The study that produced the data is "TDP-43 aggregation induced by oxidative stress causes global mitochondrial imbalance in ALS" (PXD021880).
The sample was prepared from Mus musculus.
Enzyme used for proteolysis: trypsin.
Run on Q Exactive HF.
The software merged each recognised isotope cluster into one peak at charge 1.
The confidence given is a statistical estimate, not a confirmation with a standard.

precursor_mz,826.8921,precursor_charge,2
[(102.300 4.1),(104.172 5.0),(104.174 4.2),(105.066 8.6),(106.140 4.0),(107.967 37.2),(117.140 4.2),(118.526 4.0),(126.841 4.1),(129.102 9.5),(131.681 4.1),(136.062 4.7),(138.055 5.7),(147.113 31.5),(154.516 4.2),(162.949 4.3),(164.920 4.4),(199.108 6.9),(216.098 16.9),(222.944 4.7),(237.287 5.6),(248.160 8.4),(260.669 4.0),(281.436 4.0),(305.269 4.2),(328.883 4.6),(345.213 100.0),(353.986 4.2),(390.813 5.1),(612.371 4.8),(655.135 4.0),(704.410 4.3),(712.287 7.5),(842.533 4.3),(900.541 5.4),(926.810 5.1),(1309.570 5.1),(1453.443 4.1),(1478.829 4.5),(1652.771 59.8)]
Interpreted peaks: 147.113 y1 +K, 248.160 y2 +T, 345.213 y3 +P, 612.371 y6 +GPL, 216.098 b2 +SQ, 712.287 b6, 129.102 y1-H2O, 1652.771 precursor, 199.108 internal PT
Best candidate: SQTEEHEEAGPLPTK [90%]
PTMs: none; Intensity explained: 58%; Backbone bonds with an ion: 6 of 14; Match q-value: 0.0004; Organism: Mus musculus